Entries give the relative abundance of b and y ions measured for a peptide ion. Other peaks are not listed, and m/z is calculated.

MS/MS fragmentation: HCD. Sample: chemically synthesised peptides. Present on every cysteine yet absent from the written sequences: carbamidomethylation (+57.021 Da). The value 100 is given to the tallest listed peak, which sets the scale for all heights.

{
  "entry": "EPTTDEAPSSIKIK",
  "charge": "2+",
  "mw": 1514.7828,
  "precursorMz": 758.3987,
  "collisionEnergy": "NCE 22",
  "peak_list": {"147.113": [10, "y1"],"260.197": [10, "y2"],"388.292": [10, "y3"],"544.225": [7, "b5"],"594.827": [10, "y11^2"],"645.351": [38, "y12^2"],"673.268": [10, "b6"],"685.346": [7, "b13^2"],"693.877": [72, "y13^2"],"744.305": [20, "b7"],"772.493": [100, "y7"],"843.530": [53, "y8"],"972.572": [37, "y9"],"1087.599": [30, "y10"],"1128.505": [6, "b11"],"1188.647": [19, "y11"],"1289.695": [6, "y12"]}
}

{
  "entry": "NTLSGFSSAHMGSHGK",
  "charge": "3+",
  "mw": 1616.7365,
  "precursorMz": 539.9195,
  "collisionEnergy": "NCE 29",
  "peak_list": {"147.113": [7, "y1"],"204.134": [10, "y2"],"216.098": [26, "b2"],"329.182": [8, "b3"],"341.193": [2, "y3"],"377.177": [3, "y7^2"],"416.214": [2, "b4"],"456.211": [6, "y9^2"],"485.247": [9, "y5"],"499.727": [13, "y10^2"],"573.261": [11, "y11^2"],"601.772": [37, "y12^2"],"616.287": [10, "y6"],"620.304": [3, "b6"],"645.288": [100, "y13^2"],"701.830": [62, "y14^2"],"752.354": [2, "y15^2"],"753.346": [13, "y7"],"824.383": [6, "y8"],"911.415": [8, "y9"],"998.447": [12, "y10"],"1202.537": [2, "y12"]}
}

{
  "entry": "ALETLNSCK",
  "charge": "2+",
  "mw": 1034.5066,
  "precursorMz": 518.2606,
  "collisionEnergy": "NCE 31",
  "peak_list": {"147.113": [6, "y1"],"185.128": [54, "b2"],"307.143": [15, "y2"],"311.155": [2, "y5^2"],"314.171": [7, "b3"],"361.679": [1, "y6^2"],"394.175": [24, "y3"],"415.219": [4, "b4"],"426.200": [1, "y7^2"],"482.742": [2, "y8^2"],"508.218": [39, "y4"],"621.302": [28, "y5"],"722.350": [70, "y6"],"851.393": [100, "y7"],"964.477": [4, "y8"]}
}

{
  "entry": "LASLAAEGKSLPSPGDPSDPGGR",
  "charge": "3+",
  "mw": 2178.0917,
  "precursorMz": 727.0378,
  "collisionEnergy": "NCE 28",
  "peak_list": {"175.119": [3, "y1"],"185.128": [23, "b2"],"272.160": [25, "b3"],"385.245": [6, "b4"],"386.215": [100, "y4"],"400.680": [5, "y8^2"],"456.282": [9, "b5"],"477.717": [92, "y10^2"],"501.242": [3, "y5"],"521.233": [4, "y11^2"],"527.319": [5, "b6"],"569.760": [35, "y12^2"],"588.274": [4, "y6"],"613.343": [2, "b13^2"],"626.302": [4, "y13^2"],"685.326": [87, "y7"],"747.894": [3, "b16^2"],"762.376": [27, "y16^2"],"800.353": [10, "y8"],"826.897": [19, "y17^2"],"857.375": [9, "y9"],"862.416": [43, "y18^2"],"897.935": [53, "y19^2"],"928.510": [11, "b10"],"954.428": [34, "y10"],"997.993": [26, "y21^2"],"1033.511": [5, "y22^2"],"1138.512": [28, "y12"],"1225.679": [16, "b13"],"1251.596": [3, "y13"],"1338.628": [9, "y14"],"1494.780": [5, "b16"]}
}

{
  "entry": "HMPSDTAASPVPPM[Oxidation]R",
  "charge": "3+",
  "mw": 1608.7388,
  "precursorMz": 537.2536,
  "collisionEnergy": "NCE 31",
  "peak_list": {"175.119": [3, "y1"],"258.634": [40, "y4^2"],"269.107": [21, "b2"],"308.168": [1, "y5^2"],"335.137": [5, "b6^2"],"356.694": [17, "y6^2"],"370.655": [12, "b7^2"],"400.210": [5, "y7^2"],"406.174": [8, "b8^2"],"419.207": [7, "y3"],"449.690": [8, "b9^2"],"453.191": [1, "b4"],"498.216": [3, "b10^2"],"516.260": [100, "y4"],"568.218": [8, "b5"],"615.328": [10, "y5"],"669.266": [20, "b6"],"712.381": [62, "y6"],"740.303": [38, "b7"],"799.413": [13, "y7"],"811.340": [27, "b8"],"870.450": [6, "y8"],"898.372": [20, "b9"],"1094.494": [4, "b11"]}
}